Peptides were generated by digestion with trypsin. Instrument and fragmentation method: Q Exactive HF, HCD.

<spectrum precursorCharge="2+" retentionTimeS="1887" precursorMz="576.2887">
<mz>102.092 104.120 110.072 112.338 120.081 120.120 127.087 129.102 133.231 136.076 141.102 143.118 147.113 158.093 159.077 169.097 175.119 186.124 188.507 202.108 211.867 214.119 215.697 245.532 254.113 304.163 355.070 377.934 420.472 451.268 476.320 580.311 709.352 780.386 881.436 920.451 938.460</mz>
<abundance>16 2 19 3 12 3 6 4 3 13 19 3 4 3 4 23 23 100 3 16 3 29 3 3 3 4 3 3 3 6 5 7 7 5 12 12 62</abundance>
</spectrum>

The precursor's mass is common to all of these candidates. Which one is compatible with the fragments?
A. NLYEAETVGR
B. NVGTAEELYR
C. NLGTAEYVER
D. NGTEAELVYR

B, sequence NVGTAEELYR. Matching the b and y ions to the spectrum gives 2 for A, 8 for B, 2 for C and 1 for D.

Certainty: 0.99
Ion assignments: immonium Y at 136.076; y1-NH3 at 158.093; internal-GT at 159.077; y1 at 175.119; a2 at 186.124; b2 at 214.119; b3-NH3 at 254.113; y3 at 451.268; y4 at 580.311; y5 at 709.352; y6 at 780.386; y7 at 881.436; y8-H2O at 920.451; y8 at 938.460